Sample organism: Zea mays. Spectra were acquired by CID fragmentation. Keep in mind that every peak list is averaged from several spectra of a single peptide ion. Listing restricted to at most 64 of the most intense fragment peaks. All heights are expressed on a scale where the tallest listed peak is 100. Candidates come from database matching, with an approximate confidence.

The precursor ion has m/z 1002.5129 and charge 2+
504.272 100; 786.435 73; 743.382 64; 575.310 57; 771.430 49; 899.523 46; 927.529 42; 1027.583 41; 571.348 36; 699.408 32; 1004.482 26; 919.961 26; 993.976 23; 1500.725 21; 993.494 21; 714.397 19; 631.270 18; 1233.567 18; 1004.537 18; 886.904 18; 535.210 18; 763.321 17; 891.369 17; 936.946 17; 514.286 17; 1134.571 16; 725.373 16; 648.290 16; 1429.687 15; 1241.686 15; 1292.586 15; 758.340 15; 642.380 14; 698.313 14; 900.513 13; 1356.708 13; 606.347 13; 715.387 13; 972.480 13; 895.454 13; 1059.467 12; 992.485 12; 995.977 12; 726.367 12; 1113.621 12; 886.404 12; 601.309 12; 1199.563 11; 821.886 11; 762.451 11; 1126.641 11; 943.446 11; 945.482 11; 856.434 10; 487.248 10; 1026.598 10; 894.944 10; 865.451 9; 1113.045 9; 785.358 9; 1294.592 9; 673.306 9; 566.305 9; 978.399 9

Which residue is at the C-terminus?
It is phenylalanine (F).

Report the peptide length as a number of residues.
Number of residues: 18.

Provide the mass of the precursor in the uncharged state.
2003.011 Da, calculated as (m/z − 1.00728) × 2.

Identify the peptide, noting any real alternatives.
1. NTFGDLDQSVRPVAPLQF	almost certain

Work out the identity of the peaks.
487.248 → y4-NH3
504.272 → y4
535.210 → b5
575.310 → y5
606.347 → int PVAPLQ
631.270 → b6-NH3
648.290 → b6
763.321 → b7
771.430 → y7
891.369 → b8
894.944 → y16 2+
895.454 → y16 2+ isotope
919.961 → b17 2+
927.529 → y8
945.482 → y17 2+
978.399 → b9
993.494 → precursor-H2O 2+
993.976 → precursor-NH3 2+
1026.598 → y9
1059.467 → b10-H2O
1113.621 → y10
1233.567 → b11
1241.686 → y11
1356.708 → y12
1429.687 → b13
1500.725 → b14